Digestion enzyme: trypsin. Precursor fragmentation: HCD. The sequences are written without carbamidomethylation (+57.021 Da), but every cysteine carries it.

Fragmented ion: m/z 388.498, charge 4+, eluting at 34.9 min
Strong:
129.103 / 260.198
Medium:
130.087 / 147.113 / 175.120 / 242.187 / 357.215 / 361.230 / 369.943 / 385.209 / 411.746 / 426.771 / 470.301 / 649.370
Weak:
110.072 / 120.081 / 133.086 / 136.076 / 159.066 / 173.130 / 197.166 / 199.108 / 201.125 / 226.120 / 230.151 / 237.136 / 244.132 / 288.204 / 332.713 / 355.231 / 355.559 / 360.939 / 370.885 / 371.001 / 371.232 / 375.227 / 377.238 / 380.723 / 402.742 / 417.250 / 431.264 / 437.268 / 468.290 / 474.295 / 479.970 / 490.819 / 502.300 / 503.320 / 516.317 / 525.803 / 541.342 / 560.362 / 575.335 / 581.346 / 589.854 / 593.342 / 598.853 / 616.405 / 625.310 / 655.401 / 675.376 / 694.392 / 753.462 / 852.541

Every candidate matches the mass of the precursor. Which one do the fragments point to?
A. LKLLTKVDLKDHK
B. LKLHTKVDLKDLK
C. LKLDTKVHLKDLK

Answer: C (LKLDTKVHLKDLK).

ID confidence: almost certain, 99%
Fragment ions:
mz,ion
147.113,y1
260.198,y2
375.227,y3
503.320,y4
616.405,y5
753.462,y6
377.238,y6++
852.541,y7
426.771,y7++
490.819,y8++
541.342,y9++
361.230,y9+++
598.853,y10++
655.401,y11++
437.268,y11+++
479.970,y12+++
242.187,b2
470.301,b4
468.290,b8++
431.264,b11+++
129.103,y1-H2O
130.087,y1-NH3
357.215,y3-H2O
589.854,y10-H2O++
516.317,b9-NH3++
230.151,int TK
237.136,int VH
244.132,int KD
110.072,Imm-H